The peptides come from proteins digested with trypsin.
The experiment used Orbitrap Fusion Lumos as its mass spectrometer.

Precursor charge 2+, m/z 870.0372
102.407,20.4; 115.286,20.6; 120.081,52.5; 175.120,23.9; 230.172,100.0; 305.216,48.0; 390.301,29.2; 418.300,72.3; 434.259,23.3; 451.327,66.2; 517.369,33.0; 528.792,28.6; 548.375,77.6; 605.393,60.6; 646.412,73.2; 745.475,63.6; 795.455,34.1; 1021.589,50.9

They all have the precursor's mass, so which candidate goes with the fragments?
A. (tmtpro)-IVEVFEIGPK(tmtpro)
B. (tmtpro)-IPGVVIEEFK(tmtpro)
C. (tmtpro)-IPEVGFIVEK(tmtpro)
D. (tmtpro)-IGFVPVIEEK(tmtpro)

The answer is A, (tmtpro)-IVEVFEIGPK(tmtpro).

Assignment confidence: very strong, 99%
Peak annotations:
  120.081 imm. F
  305.216 cleaved tag
  390.301 a1
  418.300 b1
  451.327 y1
  517.369 b2
  548.375 y2
  605.393 y3
  646.412 b3
  745.475 b4
  1021.589 b6